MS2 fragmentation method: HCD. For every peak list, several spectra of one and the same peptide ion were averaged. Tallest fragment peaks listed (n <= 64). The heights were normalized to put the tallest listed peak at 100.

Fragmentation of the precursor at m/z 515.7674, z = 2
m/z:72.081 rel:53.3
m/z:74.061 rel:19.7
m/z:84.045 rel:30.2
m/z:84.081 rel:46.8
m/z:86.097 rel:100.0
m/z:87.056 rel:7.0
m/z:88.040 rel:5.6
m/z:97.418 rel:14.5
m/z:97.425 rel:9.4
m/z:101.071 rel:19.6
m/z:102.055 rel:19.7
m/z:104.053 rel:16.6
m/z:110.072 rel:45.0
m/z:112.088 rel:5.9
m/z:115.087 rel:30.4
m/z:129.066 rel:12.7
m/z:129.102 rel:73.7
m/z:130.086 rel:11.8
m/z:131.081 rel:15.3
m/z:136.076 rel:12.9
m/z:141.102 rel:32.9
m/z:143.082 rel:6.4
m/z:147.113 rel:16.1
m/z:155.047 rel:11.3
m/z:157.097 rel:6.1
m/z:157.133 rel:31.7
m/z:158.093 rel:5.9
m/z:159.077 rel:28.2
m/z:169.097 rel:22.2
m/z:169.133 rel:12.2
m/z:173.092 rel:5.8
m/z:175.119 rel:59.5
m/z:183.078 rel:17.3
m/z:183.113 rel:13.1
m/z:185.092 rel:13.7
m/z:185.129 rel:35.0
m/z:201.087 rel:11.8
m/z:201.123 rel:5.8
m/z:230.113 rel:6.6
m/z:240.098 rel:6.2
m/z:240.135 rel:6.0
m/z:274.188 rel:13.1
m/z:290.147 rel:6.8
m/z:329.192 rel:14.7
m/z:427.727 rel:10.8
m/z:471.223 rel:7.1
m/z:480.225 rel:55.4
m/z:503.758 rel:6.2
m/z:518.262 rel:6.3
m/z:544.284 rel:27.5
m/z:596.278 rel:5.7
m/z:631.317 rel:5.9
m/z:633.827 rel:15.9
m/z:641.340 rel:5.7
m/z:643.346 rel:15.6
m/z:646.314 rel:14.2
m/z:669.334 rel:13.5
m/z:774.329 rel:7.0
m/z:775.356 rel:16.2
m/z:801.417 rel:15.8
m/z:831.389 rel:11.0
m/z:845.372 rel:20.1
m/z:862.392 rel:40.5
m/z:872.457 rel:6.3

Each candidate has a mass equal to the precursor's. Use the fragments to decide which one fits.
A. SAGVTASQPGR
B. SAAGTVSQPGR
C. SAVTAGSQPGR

Candidate B. Totals of matched b and y ions: 5 for A, 8 for B and 5 for C.

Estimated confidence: secure
Assigned peaks: 175.119 (y1+) | 329.192 (y3+) | 544.284 (y5+) | 643.346 (y6+) | 801.417 (y8+) | 872.457 (y9+) | 159.077 (b2+) | 230.113 (b3+) | 158.093 (y1-NH3+) | 427.727 (y9-H2O++) | 131.081 (a2+) | 72.081 (immonium V) | 74.061 (immonium T) | 84.045 (immonium Q-NH3) | 101.071 (immonium Q) | 112.088 (immonium R-NH3)